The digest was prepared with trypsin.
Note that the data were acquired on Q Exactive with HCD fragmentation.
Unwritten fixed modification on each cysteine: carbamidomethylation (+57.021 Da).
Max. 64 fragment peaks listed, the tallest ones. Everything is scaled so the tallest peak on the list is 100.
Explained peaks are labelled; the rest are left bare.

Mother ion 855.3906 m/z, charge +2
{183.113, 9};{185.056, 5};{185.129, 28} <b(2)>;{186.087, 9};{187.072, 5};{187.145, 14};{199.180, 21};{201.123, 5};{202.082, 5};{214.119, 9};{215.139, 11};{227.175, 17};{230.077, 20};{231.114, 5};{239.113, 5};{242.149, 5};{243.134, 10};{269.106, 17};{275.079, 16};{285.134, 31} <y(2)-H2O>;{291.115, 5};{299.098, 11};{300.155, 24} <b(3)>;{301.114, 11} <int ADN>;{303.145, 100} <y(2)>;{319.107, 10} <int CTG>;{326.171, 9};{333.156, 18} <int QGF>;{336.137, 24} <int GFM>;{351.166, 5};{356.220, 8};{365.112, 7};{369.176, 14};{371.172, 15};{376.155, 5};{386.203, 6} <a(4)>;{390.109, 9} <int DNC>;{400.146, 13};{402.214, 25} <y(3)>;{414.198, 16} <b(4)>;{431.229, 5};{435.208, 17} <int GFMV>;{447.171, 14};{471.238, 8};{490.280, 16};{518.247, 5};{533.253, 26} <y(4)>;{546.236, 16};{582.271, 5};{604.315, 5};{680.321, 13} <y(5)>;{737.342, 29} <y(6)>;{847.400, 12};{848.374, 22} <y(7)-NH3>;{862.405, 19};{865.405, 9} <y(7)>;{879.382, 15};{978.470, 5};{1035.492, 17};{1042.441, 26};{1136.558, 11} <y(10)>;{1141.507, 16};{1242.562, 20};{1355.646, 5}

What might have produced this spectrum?
LADNCTGLQGFMVFH 0.99

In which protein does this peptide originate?
Tubulin alpha chain (LMXM_13_0280, E9AP62), residues 222 to 236; the same sequence is also encoded elsewhere (other genes: 1).

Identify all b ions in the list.
b2, b3 and b4.

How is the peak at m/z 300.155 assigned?
m/z 300.155: b(3), the first 3 residues (LAD), charge 1+.